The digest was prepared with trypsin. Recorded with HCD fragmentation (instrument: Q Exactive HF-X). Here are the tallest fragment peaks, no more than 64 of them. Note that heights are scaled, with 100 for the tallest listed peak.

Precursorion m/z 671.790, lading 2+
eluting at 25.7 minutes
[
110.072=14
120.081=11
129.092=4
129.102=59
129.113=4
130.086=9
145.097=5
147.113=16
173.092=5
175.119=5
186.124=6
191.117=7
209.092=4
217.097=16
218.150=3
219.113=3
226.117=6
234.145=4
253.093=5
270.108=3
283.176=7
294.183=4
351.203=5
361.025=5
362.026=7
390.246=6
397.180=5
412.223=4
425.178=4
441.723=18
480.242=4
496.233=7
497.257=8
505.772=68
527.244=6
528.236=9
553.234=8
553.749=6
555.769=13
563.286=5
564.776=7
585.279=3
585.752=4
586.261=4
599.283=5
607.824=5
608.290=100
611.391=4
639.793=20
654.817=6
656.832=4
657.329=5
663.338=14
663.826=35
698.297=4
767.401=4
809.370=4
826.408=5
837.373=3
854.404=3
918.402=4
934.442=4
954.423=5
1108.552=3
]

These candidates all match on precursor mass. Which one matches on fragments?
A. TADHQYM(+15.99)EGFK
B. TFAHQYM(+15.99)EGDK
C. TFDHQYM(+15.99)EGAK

A: TADHQYM(+15.99)EGFK.

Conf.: almost certain, 99%
Peak labels: 129.10 y1-H2O; 639.79 p-CH4SO^2; 147.11 y1; 110.07 imm H; 120.08 imm F; 130.09 y1-NH3; 528.24 y8^2; 553.23 b5; 496.23 y8-CH4SO^2; 553.75 y9-CH4SO^2; 173.09 b2; 563.29 y5-CH4SO; 351.20 y3; 397.18 a4; 145.10 a2; 918.40 y7; 480.24 y4; 294.18 y2; 425.18 b4; 585.75 y9^2; 698.30 b6-H2O; 854.40 y7-CH4SO; 270.11 b3-H2O